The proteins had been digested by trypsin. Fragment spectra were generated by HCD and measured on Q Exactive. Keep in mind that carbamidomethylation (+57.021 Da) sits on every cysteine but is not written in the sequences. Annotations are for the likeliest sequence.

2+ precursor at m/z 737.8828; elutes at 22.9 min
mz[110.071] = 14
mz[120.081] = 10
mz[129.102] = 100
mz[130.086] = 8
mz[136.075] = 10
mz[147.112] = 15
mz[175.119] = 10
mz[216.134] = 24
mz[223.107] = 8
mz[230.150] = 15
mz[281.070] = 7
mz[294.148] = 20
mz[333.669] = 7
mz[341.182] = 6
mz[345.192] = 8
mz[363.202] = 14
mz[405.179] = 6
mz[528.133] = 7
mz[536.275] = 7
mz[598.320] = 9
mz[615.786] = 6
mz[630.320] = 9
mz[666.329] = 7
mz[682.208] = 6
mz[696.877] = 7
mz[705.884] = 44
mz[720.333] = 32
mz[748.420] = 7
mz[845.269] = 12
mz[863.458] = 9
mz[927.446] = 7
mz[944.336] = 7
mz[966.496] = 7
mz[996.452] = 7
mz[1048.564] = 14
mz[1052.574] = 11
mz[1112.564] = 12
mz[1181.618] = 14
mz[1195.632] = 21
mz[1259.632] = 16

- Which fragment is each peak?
  y1 +K = 147.112, y2 +M[Oxidation] = 294.148, y4 +LE = 536.275, y7 +DYL = 927.446, y9 +GK = 1112.564, y10 +F = 1259.632, y10 2+ = 630.320, b2 +SK = 216.134, b3 +F = 363.202, b9 = 1052.574, b10 +E = 1181.618, y1-H2O = 129.102, y1-NH3 = 130.086, y2-CH4SO = 230.150, y3-H2O = 405.179, y6-CH4SO = 748.420, y9-CH4SO = 1048.564, y10-CH4SO = 1195.632, y10-CH4SO 2+ = 598.320, b3-H2O = 345.192, parent-CH4SO 2+ = 705.884, F immonium = 120.081, Y immonium = 136.075

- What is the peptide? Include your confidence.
  SKFGKDYLLEM[Oxidation]K
Estimated confidence: 0.99

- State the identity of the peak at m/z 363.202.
  What appears at m/z 363.202 is b3, namely the first 3 residues (SKF), charge 1+.

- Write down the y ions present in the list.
  y1, y2, y4, y7, y9 and y10.

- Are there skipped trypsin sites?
  2 missed, following K2 and K5.

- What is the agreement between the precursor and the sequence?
  The theoretical m/z is 737.8842, which gives an error of -1.8 ppm.